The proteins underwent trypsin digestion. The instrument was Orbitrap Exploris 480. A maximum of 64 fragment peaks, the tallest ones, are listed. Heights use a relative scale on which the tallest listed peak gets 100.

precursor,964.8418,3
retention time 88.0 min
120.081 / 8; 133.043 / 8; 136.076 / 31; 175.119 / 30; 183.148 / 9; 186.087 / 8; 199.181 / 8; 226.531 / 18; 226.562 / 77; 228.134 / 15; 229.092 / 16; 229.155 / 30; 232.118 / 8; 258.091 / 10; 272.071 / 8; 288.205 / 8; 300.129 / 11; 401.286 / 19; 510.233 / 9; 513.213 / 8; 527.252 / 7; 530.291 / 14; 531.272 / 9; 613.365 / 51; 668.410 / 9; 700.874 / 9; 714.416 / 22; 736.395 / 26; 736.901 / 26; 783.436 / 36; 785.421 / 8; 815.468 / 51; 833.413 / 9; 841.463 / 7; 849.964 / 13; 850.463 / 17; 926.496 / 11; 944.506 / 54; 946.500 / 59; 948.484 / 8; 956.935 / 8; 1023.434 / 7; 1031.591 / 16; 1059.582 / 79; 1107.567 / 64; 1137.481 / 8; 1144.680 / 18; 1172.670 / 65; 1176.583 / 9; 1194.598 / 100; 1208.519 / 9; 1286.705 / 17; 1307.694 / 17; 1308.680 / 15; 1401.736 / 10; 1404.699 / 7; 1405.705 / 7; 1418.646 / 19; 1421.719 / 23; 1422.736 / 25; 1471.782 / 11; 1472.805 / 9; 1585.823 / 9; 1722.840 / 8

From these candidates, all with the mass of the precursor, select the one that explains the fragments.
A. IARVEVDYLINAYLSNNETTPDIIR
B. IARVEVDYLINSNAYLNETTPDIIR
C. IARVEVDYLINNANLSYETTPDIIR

Best fit: C

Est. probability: 0.99
Fragment annotation:
175.119 y1
288.205 y2
401.286 y3
613.365 y5
714.416 y6
815.468 y7
944.506 y8
1107.567 y9
1194.598 y10
1307.694 y11
1421.719 y12
668.410 b6
783.436 b7
946.500 b8
1059.582 b9
530.291 b9^2
1172.670 b10
1286.705 b11
700.874 b12^2
1471.782 b13
736.395 b13^2
1585.823 b14
849.964 b15^2
926.496 y8-H2O
1176.583 y10-H2O
1404.699 y12-NH3
841.463 b15-NH3^2
1031.591 a9
186.087 int(NA)
228.134 int(IN)
229.092 int(NN)
300.129 int(NNA)
136.076 Y immonium
736.901 b13^2 isotope
850.463 b15^2 isotope
1405.705 y12-NH3 isotope